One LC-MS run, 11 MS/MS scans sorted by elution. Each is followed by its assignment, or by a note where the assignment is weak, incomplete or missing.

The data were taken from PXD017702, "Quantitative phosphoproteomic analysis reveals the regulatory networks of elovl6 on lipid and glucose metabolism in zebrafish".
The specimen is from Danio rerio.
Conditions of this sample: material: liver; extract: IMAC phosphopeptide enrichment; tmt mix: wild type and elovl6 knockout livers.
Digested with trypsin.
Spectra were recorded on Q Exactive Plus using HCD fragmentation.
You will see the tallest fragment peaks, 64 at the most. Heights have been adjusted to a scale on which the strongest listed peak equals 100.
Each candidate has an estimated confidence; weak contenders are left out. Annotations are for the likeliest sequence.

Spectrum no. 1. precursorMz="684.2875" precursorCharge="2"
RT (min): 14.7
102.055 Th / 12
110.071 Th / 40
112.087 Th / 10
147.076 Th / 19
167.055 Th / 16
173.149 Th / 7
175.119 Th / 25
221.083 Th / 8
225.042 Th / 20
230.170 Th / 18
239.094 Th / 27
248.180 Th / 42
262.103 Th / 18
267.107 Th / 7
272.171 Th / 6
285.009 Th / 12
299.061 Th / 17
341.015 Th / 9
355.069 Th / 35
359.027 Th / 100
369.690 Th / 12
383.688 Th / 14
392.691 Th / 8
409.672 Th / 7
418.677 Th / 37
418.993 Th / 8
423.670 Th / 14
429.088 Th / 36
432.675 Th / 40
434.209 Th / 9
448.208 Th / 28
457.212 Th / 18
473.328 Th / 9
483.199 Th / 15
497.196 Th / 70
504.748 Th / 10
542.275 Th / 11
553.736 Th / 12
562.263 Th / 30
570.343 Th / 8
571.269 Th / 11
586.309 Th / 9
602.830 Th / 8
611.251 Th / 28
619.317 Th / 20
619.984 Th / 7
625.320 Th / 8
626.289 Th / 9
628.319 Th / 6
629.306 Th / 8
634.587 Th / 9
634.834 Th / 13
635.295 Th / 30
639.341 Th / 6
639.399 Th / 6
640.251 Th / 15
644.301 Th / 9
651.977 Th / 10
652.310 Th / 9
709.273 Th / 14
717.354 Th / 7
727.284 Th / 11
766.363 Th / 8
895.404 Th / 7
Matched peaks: 147.076 -> y(1)+ +Q, 262.103 -> y(2)+ +D, 640.251 -> b(3)+ +[TMT6plex]-S[Phospho]QD, 727.284 -> b(4)+ +S, 432.675 -> b(5)++ +H, 497.196 -> b(6)++ +E, 553.736 -> b(7)++ +L, 611.251 -> b(8)++ +D, 542.275 -> b(3)-H3PO4+, 629.306 -> b(4)-H3PO4+, 709.273 -> b(4)-H2O+, 766.363 -> b(5)-H3PO4+, 383.688 -> b(5)-H3PO4++, 423.670 -> b(5)-H2O++, 895.404 -> b(6)-H3PO4+, 448.208 -> b(6)-H3PO4++, 504.748 -> b(7)-H3PO4++, 562.263 -> b(8)-H3PO4++, 635.295 -> parent-H3PO4++, 102.055 -> imm(E), 110.071 -> imm(H), 230.170 -> whole tag
Matches: {"[TMT6plex]-S[Phospho]QDSHELDQ": 0.99}
Calculated mass: 1366.5605 Da
Organism: Danio rerio
Residues the ladder does not order: S1-D3

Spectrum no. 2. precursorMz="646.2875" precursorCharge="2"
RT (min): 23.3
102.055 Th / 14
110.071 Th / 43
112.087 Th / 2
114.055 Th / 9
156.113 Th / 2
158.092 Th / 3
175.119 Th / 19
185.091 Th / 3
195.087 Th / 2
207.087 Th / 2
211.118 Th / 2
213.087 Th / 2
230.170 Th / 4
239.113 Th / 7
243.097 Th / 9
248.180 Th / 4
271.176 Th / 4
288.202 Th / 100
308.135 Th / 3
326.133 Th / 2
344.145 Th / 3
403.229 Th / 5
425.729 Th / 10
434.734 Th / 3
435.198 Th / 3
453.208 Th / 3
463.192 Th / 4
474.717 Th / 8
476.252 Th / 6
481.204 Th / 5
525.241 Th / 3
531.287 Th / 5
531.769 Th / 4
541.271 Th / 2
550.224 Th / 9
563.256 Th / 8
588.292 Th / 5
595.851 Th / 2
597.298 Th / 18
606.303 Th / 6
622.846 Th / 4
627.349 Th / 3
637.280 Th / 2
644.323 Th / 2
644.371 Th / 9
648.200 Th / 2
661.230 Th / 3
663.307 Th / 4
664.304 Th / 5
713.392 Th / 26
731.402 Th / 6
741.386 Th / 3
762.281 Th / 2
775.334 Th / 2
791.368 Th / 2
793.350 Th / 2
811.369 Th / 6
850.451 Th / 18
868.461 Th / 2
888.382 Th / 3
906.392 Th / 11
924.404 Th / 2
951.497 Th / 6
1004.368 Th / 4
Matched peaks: 175.119 -> y(1)+ +R, 288.202 -> y(2)+ +L, 403.229 -> y(3)+ +D, 531.287 -> y(4)+ +Q, 644.371 -> y(5)+ +L, 811.369 -> y(6)+ +S[Phospho], 474.717 -> y(7)++ +H, 525.241 -> y(8)++ +T, 114.055 -> b(1)+ +[Acetyl]-A, 243.097 -> b(2)+ +E, 344.145 -> b(3)+ +T, 481.204 -> b(4)+ +H, 648.200 -> b(5)+ +S[Phospho], 1004.368 -> b(8)+ +LQD, 158.092 -> y(1)-NH3+, 271.176 -> y(2)-NH3+, 627.349 -> y(5)-NH3+, 713.392 -> y(6)-H3PO4+, 850.451 -> y(7)-H3PO4+, 425.729 -> y(7)-H3PO4++, 951.497 -> y(8)-H3PO4+, 476.252 -> y(8)-H3PO4++, 326.133 -> b(3)-H2O+, 463.192 -> b(4)-H2O+, 550.224 -> b(5)-H3PO4+, 663.307 -> b(6)-H3PO4+, 791.368 -> b(7)-H3PO4+, 906.392 -> b(8)-H3PO4+, 453.208 -> a(4)+, 597.298 -> parent-H3PO4++, 637.280 -> parent-H2O++, 211.118 -> int TH-CO, 239.113 -> int TH, 102.055 -> imm(E), 110.071 -> imm(H), 112.087 -> imm(R-NH3)
Matches: {"[Acetyl]-AETHS[Phospho]LQDLR": 0.99}
Calculated mass: 1290.5605 Da
Organism: Danio rerio
Residues the ladder does not order: none

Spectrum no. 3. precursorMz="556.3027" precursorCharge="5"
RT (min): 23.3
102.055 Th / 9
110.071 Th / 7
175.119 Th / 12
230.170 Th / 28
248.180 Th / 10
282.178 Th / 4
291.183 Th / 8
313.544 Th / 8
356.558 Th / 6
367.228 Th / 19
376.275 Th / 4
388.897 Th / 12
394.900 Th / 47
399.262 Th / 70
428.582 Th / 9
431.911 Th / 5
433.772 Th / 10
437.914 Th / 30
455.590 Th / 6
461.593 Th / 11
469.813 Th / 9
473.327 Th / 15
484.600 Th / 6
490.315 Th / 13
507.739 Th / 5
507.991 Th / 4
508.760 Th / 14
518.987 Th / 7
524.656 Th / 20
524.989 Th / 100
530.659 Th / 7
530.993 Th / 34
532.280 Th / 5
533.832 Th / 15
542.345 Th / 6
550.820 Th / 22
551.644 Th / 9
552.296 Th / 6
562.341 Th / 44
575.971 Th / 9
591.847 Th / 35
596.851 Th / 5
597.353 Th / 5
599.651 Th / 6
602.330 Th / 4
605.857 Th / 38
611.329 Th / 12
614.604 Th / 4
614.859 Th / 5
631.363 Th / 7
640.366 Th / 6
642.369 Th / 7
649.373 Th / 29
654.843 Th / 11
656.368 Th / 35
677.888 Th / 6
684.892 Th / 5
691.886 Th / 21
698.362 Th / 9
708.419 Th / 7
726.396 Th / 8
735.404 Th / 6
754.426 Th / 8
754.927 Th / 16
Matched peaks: 175.119 -> y(1)+ +R, 399.262 -> y(5)++, 611.329 -> y(9)++, 654.843 -> y(10)++ +S, 698.362 -> y(11)++ +S, 367.228 -> b(1)+ +[TMT6plex]-H, 291.183 -> b(3)++ +LT, 469.813 -> b(4)++ +K[TMT6plex], 313.544 -> b(4)+++, 356.558 -> b(5)+++ +E, 591.847 -> b(6)++ +D, 394.900 -> b(6)+++, 656.368 -> b(7)++ +E, 437.914 -> b(7)+++, 691.886 -> b(8)++ +A, 461.593 -> b(8)+++, 735.404 -> b(9)++ +S, 433.772 -> y(6)-H3PO4++, 490.315 -> y(7)-H3PO4++, 533.832 -> y(8)-H3PO4++, 562.341 -> y(9)-H3PO4++, 602.330 -> y(9)-H2O++, 605.857 -> y(10)-H3PO4++, 649.373 -> y(11)-H3PO4++, 684.892 -> y(12)-H3PO4++, 282.178 -> b(3)-H2O++, 726.396 -> b(9)-H2O++, 102.055 -> imm(E), 110.071 -> imm(H), 230.170 -> whole tag
Matches: {"[TMT6plex]-HLTK[TMT6plex]EDEASSGSLS[Phospho]PPAK[TMT6plex]R": 0.98}
Calculated mass: 2776.4729 Da
Organism: Danio rerio
Residues the ladder does not order: L2-T3, G11-S14, P15-K18

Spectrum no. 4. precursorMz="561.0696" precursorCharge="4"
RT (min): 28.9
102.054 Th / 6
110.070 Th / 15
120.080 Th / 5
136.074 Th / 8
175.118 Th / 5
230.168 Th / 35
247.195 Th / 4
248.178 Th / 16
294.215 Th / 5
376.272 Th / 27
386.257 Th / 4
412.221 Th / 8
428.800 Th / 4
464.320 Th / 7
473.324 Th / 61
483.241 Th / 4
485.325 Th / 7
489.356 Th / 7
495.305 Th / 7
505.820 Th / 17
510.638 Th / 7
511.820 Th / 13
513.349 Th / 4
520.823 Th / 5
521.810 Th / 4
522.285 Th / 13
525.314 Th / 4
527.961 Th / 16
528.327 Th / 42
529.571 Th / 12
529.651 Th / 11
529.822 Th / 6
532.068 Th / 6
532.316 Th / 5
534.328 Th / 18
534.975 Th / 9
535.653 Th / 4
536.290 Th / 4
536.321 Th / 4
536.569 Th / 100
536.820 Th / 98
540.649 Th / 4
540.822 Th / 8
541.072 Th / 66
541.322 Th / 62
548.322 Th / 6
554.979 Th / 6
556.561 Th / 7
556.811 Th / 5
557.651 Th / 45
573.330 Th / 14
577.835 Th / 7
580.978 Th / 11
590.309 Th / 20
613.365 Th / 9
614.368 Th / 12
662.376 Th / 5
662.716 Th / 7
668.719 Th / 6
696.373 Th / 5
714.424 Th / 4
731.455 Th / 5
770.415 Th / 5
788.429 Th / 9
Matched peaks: 376.272 -> y(1)+ +K[TMT6plex], 473.324 -> y(2)+ +P, 485.325 -> b(3)+ +[TMT6plex]-ALA, 614.368 -> b(4)+ +E, 788.429 -> b(6)+ +SS, 577.835 -> b(9)++ +LPR, 590.309 -> b(14)+++, 495.305 -> y(7)-H3PO4++, 770.415 -> b(6)-H2O+, 536.569 -> parent-H3PO4++++, 556.561 -> parent-H2O++++, 556.811 -> parent-NH3++++, 102.054 -> imm(E), 230.168 -> whole tag, 536.820 -> parent-H3PO4++++ M+1
Matches: {"[TMT6plex]-ALAESSLPRPPPRS[Phospho]PK[TMT6plex]": 0.90}
Calculated mass: 2240.2448 Da
Organism: Danio rerio
Residues the ladder does not order: A1-A3, L7-R9, P10-S14

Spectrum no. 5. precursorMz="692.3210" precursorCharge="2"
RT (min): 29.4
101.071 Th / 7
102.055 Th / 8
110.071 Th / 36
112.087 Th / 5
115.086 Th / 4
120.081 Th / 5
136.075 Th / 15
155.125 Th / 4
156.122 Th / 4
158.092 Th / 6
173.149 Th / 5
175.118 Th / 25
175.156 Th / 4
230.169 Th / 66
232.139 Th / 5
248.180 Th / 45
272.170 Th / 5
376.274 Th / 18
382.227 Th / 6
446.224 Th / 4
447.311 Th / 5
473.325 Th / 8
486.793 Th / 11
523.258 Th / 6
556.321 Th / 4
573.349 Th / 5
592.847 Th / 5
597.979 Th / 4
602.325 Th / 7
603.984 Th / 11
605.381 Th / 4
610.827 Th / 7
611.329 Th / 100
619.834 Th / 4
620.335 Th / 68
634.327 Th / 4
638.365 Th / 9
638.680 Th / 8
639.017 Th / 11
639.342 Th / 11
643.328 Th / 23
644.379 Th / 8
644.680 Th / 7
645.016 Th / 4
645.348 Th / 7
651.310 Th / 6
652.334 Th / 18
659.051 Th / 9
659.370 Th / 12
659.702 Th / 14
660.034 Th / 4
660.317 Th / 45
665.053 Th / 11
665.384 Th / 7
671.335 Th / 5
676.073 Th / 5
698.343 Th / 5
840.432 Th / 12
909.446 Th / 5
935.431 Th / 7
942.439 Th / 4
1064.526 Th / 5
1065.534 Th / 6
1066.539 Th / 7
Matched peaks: 175.118 -> y(1)+ +R, 232.139 -> y(2)+ +G, 523.258 -> y(4)+ +YQ, 840.432 -> y(7)+ +GFI, 158.092 -> y(1)-NH3+, 909.446 -> y(8)-H3PO4+, 446.224 -> b(2)-H3PO4+, 643.328 -> parent-H3PO4++, 660.317 -> parent-CH4SO++, 101.071 -> imm(Q), 112.087 -> imm(R-NH3), 120.081 -> imm(F), 136.075 -> imm(Y), 230.169 -> whole tag
Matches: {"[TMT6plex]-M[Oxidation]S[Phospho]GFIYQGR": 0.90}
Calculated mass: 1382.6257 Da
Organism: Danio rerio
Residues the ladder does not order: M1-S2, G3-I5, Y6-Q7

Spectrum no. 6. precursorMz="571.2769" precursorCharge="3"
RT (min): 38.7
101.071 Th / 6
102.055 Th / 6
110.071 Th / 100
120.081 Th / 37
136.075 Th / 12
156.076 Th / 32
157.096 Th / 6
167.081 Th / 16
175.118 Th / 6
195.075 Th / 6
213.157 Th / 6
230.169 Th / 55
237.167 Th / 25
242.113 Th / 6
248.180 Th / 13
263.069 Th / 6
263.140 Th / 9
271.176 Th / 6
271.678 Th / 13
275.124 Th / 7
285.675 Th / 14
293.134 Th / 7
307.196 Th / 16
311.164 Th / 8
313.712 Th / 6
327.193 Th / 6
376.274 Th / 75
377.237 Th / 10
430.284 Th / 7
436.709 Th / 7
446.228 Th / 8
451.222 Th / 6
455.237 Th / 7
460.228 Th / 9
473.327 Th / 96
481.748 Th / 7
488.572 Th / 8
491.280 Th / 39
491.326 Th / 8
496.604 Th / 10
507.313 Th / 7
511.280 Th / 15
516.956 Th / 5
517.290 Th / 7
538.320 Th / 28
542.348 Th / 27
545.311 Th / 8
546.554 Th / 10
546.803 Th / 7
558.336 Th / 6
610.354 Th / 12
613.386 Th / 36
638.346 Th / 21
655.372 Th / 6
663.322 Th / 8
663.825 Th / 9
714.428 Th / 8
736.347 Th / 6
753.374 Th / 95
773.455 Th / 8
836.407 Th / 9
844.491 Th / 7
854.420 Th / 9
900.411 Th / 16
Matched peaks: 376.274 -> y(1)+ +K[TMT6plex], 473.327 -> y(2)+ +P, 237.167 -> y(2)++, 377.237 -> b(1)+ +[TMT6plex]-F, 491.280 -> b(2)+ +N, 638.346 -> b(3)+ +F, 753.374 -> b(4)+ +D, 900.411 -> b(5)+ +M[Oxidation], 542.348 -> y(3)-H3PO4+, 271.678 -> y(3)-H3PO4++, 613.386 -> y(4)-H3PO4+, 307.196 -> y(4)-H3PO4++, 714.428 -> y(5)-H3PO4+, 736.347 -> b(4)-NH3+, 836.407 -> b(5)-CH4SO+, 610.354 -> a(3)+, 263.069 -> int DM[Oxidation], 120.081 -> imm(F), 230.169 -> whole tag
Matches: {"[TMT6plex]-FNFDM[Oxidation]TAS[Phospho]PK[TMT6plex]": 0.99}
Calculated mass: 1710.8094 Da
Organism: Danio rerio
Residues the ladder does not order: T6-S8

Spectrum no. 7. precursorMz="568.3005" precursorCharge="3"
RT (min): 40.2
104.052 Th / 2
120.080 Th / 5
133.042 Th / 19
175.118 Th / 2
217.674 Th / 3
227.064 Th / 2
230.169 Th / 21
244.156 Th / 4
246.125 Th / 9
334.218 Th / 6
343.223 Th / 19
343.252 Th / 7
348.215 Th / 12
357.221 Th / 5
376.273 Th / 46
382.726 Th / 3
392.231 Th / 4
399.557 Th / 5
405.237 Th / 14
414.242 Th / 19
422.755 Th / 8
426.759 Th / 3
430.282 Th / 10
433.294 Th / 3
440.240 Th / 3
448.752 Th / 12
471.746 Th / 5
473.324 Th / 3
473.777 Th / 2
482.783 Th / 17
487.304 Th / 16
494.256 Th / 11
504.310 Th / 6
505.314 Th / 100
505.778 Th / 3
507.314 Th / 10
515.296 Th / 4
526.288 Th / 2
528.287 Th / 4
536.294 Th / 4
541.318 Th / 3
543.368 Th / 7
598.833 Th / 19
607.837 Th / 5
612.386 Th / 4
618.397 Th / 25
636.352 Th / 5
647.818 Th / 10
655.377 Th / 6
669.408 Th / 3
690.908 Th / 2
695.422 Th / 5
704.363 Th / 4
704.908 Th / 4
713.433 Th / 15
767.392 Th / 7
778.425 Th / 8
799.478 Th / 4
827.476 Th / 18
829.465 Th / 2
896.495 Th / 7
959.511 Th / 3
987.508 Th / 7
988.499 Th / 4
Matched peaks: 376.273 -> y(1)+ +K[TMT6plex], 505.314 -> y(2)+ +E, 618.397 -> y(3)+ +I, 778.425 -> y(4)+ +C[Carbamidomethyl], 343.252 -> b(1)+ +[TMT6plex]-L, 430.282 -> b(2)+ +S, 543.368 -> b(3)+ +L, 487.304 -> y(2)-H2O+, 244.156 -> y(2)-H2O++, 612.386 -> b(4)-H3PO4+, 713.433 -> b(5)-H3PO4+, 827.476 -> b(6)-H3PO4+, 987.508 -> b(7)-H3PO4+, 133.042 -> imm(C(cam)), 230.169 -> whole tag
Matches: {"[TMT6plex]-LSLS[Phospho]TNC[Carbamidomethyl]IEK[TMT6plex]": 0.85, "[TMT6plex]-LSLST[Phospho]NC[Carbamidomethyl]IEK[TMT6plex]": 0.15}
Same sequence; the site is what is uncertain.
Calculated mass: 1701.8778 Da
Organism: Danio rerio
Residues the ladder does not order: S4-N6

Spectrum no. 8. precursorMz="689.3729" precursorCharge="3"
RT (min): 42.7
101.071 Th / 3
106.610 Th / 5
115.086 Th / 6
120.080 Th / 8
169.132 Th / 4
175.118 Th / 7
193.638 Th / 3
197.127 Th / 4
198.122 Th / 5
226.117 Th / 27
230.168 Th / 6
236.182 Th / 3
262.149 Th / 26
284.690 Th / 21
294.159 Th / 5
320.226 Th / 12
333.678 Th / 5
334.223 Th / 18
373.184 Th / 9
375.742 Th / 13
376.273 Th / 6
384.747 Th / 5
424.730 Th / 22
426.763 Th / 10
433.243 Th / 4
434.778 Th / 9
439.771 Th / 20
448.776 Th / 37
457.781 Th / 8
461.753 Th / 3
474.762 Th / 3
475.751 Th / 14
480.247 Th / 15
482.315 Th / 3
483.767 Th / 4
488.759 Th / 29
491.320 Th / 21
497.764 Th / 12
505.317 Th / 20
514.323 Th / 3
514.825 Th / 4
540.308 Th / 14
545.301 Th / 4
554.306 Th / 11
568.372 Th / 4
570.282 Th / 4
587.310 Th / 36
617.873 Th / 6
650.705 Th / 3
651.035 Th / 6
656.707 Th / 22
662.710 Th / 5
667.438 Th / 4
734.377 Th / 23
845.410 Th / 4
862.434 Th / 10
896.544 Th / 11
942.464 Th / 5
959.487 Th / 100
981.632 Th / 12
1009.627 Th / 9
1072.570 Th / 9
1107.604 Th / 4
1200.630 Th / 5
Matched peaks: 175.118 -> y(1)+ +R, 262.149 -> y(2)+ +S, 587.310 -> y(5)+ +PVE, 294.159 -> y(5)++, 734.377 -> y(6)+ +F, 862.434 -> y(7)+ +Q, 959.487 -> y(8)+ +P, 480.247 -> y(8)++, 1072.570 -> y(9)+ +I, 1200.630 -> y(10)+ +Q, 193.638 -> b(1)++ +[TMT6plex]-R, 333.678 -> b(3)++ +IS[Phospho], 497.764 -> b(6)++ +VTQ, 1107.604 -> b(7)+ +I, 554.306 -> b(7)++, 373.184 -> y(3)-H2O+, 570.282 -> y(5)-NH3+, 845.410 -> y(7)-NH3+, 942.464 -> y(8)-NH3+, 568.372 -> b(3)-H3PO4+, 284.690 -> b(3)-H3PO4++, 667.438 -> b(4)-H3PO4+, 334.223 -> b(4)-H3PO4++, 384.747 -> b(5)-H3PO4++, 424.730 -> b(5)-H2O++, 896.544 -> b(6)-H3PO4+, 448.776 -> b(6)-H3PO4++, 488.759 -> b(6)-H2O++, 1009.627 -> b(7)-H3PO4+, 505.317 -> b(7)-H3PO4++, 545.301 -> b(7)-H2O++, 617.873 -> b(9)-H3PO4++, 656.707 -> parent-H3PO4+++, 169.132 -> int PV-CO, 197.127 -> int PV, 198.122 -> int PQ-CO, 226.117 -> int PQ, 101.071 -> imm(Q), 120.080 -> imm(F), 230.168 -> whole tag
Matches: {"[TMT6plex]-RIS[Phospho]VTQIPQFPVESR": 0.99}
Calculated mass: 2065.0924 Da
Organism: Danio rerio
Residues the ladder does not order: I2-S3, V4-T5, P11-E13

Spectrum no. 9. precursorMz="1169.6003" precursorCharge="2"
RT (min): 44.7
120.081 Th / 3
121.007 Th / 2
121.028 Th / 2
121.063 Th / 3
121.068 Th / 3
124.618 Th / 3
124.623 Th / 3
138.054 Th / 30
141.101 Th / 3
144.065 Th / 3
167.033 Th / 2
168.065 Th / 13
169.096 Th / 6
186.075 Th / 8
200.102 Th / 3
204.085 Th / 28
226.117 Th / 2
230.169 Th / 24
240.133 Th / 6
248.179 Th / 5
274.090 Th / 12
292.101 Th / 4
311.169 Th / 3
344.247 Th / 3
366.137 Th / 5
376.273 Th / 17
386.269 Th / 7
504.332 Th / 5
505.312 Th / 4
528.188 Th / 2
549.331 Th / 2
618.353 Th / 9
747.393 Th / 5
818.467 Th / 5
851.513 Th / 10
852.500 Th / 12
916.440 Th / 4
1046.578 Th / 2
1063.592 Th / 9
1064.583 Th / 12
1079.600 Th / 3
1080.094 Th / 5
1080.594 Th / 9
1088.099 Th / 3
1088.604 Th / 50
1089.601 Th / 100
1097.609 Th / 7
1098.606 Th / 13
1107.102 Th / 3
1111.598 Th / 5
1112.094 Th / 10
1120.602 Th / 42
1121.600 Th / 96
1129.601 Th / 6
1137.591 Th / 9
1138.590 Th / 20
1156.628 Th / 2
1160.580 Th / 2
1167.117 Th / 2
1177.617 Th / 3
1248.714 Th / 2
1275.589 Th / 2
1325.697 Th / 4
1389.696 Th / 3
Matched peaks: 376.273 -> y(1)+ +K[TMT6plex], 504.332 -> y(2)+ +Q, 851.513 -> y(5)+ +SFI, 1063.592 -> y(7)+ +PD, 386.269 -> b(1)+ +[TMT6plex]-R, 549.331 -> b(2)+ +Y, 1275.589 -> b(8)+, 618.353 -> b(3)-H3PO4+, 747.393 -> b(4)-H3PO4+, 1177.617 -> b(8)-H3PO4+, 1389.696 -> b(10)-H3PO4+, 1120.602 -> parent-H3PO4++, 1137.591 -> parent-CH4SO++, 1160.580 -> parent-H2O++, 120.081 -> imm(F), 230.169 -> whole tag
Matches: {"[TMT6plex]-RYS[Phospho]EVM[Oxidation]ALPDSFIQK[TMT6plex]": 0.99}
Calculated mass: 2337.1846 Da
Organism: Danio rerio
Residues the ladder does not order: S3-L8, P9-D10, S11-I13

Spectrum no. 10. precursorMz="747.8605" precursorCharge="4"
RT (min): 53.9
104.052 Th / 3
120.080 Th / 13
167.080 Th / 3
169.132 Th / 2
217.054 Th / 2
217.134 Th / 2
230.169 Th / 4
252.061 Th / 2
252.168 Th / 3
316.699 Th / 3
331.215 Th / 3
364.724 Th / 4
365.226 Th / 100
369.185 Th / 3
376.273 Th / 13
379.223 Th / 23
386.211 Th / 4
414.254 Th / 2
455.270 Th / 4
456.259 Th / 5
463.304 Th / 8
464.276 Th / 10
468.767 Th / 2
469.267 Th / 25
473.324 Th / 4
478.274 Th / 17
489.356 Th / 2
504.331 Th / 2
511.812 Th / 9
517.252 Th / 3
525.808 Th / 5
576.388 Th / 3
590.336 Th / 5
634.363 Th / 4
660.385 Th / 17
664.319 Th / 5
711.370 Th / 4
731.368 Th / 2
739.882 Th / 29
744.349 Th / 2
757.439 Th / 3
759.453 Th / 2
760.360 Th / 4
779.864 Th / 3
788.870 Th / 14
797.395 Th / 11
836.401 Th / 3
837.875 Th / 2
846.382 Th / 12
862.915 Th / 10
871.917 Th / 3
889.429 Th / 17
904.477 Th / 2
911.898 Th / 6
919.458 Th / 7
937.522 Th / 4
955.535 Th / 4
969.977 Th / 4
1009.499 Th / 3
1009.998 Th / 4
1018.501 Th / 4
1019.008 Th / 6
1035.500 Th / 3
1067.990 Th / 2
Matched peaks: 386.211 -> y(4)+, 517.252 -> y(5)+ +M, 664.319 -> y(6)+ +F, 889.429 -> y(8)+ +PQ, 760.360 -> y(13)++, 788.870 -> y(14)++ +G, 846.382 -> y(15)++ +D, 911.898 -> y(16)++ +M, 744.349 -> y(20)+++, 331.215 -> b(1)+ +[TMT6plex]-T, 369.185 -> y(4)-NH3+, 711.370 -> y(13)-H3PO4++, 739.882 -> y(14)-H3PO4++, 779.864 -> y(14)-H2O++, 797.395 -> y(15)-H3PO4++, 837.875 -> y(15)-NH3++, 862.915 -> y(16)-H3PO4++, 919.458 -> y(17)-H3PO4++, 969.977 -> y(18)-H3PO4++, 1018.501 -> y(19)-H3PO4++, 660.385 -> b(4)-H3PO4+, 757.439 -> b(5)-H3PO4+, 955.535 -> b(7)-H3PO4+, 1035.500 -> b(7)-H2O+, 104.052 -> imm(M), 120.080 -> imm(F), 230.169 -> whole tag, 1019.008 -> y(19)-H3PO4++ M+1
Matches: {"[TMT6plex]-TFLS[Phospho]PPTLMDGPPRLS[Phospho]PQFMGPGR": 0.99}
Calculated mass: 2987.4043 Da
Organism: Danio rerio
Residues the ladder does not order: F2-S4, P5-L8, P12-S16, P17-Q18, G21-R24

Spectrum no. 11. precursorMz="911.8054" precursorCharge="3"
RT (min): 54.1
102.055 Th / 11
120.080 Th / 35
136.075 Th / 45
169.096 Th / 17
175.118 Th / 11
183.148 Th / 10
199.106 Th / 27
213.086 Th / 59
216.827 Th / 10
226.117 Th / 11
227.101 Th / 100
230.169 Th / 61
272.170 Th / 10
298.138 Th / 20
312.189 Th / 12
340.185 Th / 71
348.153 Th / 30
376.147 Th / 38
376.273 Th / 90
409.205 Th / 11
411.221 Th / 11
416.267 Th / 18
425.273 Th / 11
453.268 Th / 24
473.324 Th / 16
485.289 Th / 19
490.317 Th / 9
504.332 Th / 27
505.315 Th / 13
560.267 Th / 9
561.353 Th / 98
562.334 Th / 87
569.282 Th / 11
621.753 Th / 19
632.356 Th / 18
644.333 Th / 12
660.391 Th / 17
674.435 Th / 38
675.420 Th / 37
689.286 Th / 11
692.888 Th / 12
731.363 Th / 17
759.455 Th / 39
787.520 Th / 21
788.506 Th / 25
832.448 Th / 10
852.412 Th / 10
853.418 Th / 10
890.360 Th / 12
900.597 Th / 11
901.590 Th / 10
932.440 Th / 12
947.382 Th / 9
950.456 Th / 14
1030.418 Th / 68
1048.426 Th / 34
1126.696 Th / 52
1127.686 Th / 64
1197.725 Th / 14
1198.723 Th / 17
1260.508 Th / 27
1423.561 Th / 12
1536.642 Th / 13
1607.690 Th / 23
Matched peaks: 376.273 -> y(1)+ +K[TMT6plex], 504.332 -> y(2)+ +Q, 561.353 -> y(3)+ +G, 674.435 -> y(4)+ +L, 787.520 -> y(5)+ +L, 900.597 -> y(6)+ +I, 1126.696 -> y(8)+ +PE, 1197.725 -> y(9)+ +A, 890.360 -> b(5)+, 947.382 -> b(6)+ +G, 1048.426 -> b(7)+ +T, 1260.508 -> b(9)+ +PD, 1423.561 -> b(10)+ +Y, 1536.642 -> b(11)+ +I, 1607.690 -> b(12)+ +A, 485.289 -> b(3)-H3PO4+, 632.356 -> b(4)-H3PO4+, 950.456 -> b(7)-H3PO4+, 1030.418 -> b(7)-H2O+, 298.138 -> int APE, 340.185 -> int PEI, 376.147 -> int PDY, 411.221 -> int IAPE, 453.268 -> int PEIL, 560.267 -> int PDYIA, 102.055 -> imm(E), 120.080 -> imm(F), 136.075 -> imm(Y), 230.169 -> whole tag, 1198.723 -> y(9)+ M+1
Matches: {"[TMT6plex]-ATT[Phospho]FC[Carbamidomethyl]GTPDYIAPEILLGQK[TMT6plex]": 0.60, "[TMT6plex]-AT[Phospho]TFC[Carbamidomethyl]GTPDYIAPEILLGQK[TMT6plex]": 0.40}
Same sequence; the site is what is uncertain.
Organism: Danio rerio